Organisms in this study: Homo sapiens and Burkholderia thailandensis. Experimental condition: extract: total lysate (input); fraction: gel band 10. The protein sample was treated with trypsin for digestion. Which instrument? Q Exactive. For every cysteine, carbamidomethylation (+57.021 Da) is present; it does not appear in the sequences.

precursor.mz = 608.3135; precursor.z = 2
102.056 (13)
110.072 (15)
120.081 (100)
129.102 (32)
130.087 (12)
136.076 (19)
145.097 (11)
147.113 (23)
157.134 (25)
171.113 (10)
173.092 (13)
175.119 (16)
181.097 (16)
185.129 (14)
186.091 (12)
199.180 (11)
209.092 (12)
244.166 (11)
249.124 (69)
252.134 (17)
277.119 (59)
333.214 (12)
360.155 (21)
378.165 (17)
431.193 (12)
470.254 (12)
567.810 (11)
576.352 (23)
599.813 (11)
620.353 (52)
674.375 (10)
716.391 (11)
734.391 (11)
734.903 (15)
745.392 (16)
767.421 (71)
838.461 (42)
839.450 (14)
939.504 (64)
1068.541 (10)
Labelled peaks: {"y1": 147.113, "y2": 244.166, "y5": 620.353, "y6": 767.421, "y7": 838.461, "y8": 939.504, "y8++": 470.254, "y9": 1068.541, "b2": 277.119, "b3": 378.165, "y1-H2O": 129.102, "y1-NH3": 130.087, "b3-H2O": 360.155, "b4-H2O": 431.193, "a2": 249.124, "int(TA-CO)": 145.097, "int(TA)": 173.092, "imm(E)": 102.056, "imm(F)": 120.081, "imm(Y)": 136.076}
Likeliest peptide: FETAFGYRPK, probability 99%
Mods: none; Monoisotopic mass: 1214.6084 Da; Precursor mass error: +3.3 ppm; Intensity explained: 70%; Bonds covered: 7 of 9; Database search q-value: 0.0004; Source protein: Ribokinase (C7S16_2192, A0AAW9CZJ3); Precursor neutral mass: 1214.612 Da